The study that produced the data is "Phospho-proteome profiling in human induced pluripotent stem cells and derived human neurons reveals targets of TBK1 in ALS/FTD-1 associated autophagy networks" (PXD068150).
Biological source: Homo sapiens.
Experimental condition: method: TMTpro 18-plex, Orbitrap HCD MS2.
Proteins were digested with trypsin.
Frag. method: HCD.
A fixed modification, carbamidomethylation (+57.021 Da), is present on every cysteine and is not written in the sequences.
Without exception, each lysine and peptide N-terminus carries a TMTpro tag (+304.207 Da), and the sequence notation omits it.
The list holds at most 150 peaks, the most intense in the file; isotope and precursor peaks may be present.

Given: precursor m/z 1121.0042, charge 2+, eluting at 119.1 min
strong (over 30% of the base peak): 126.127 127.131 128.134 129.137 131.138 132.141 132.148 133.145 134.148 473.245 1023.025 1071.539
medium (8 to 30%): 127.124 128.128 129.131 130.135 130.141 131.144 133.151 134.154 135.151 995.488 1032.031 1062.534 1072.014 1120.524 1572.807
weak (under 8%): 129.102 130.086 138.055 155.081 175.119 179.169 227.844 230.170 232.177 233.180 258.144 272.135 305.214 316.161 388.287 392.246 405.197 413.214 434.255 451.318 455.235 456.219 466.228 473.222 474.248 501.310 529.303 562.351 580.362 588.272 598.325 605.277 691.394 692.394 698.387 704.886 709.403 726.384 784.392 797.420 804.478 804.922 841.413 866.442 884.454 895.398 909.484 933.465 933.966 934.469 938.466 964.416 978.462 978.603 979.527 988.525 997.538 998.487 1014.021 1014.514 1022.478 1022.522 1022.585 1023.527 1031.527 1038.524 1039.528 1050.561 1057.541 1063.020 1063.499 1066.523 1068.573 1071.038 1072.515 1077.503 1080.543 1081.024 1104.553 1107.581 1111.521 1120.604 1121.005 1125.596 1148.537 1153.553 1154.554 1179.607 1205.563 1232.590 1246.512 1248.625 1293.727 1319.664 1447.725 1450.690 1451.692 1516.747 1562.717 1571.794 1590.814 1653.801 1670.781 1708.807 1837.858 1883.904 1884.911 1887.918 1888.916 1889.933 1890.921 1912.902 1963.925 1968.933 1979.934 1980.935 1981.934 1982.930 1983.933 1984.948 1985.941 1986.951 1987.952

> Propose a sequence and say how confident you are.
SHS[Phospho]QAS[Phospho]LAGPGPVDPSNR (confidence 0.98)

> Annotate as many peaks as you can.
175.119 y1+ +R, 473.245 y4+ +PSN, 588.272 y5+ +D, 784.392 y7+ +PV, 841.413 y8+ +G, 938.466 y9+ +P, 995.488 y10+ +G, 1066.523 y11+ +A, 1179.607 y12+ +L, 392.246 b1+ +S, 529.303 b2+ +H, 895.398 b5+ +S[Phospho]QA, 1246.512 b8+ +S[Phospho]LA, 272.135 y2-NH3+, 455.235 y4-H2O+, 456.219 y4-NH3+, 978.462 y10-NH3+, 1248.625 y13-H3PO4+, 1319.664 y14-H3PO4+, 1447.725 y15-H3PO4+, 598.325 b3-H3PO4+, 726.384 b4-H3PO4+, 797.420 b5-H3PO4+, 964.416 b6-H3PO4+, 1077.503 b7-H3PO4+, 1148.537 b8-H3PO4+, 1205.563 b9-H3PO4+, 1670.781 b14-H3PO4+, 501.310 a2+, 1072.014 parent-H3PO4++, 1121.005 parent++, 466.228 internal PGPVD, 305.214 tag ion, 126.127 reporter ion, 127.124 reporter ion, 127.131 reporter ion, 128.128 reporter ion, 128.134 reporter ion, 129.131 reporter ion, 129.137 reporter ion, 130.135 reporter ion, 130.141 reporter ion, 131.138 reporter ion, 131.144 reporter ion, 132.141 reporter ion, 132.148 reporter ion, 133.145 reporter ion, 133.151 reporter ion, 134.148 reporter ion, 134.154 reporter ion, 135.151 reporter ion, 474.248 y4+ isotope, 1072.515 parent-H3PO4++ isotope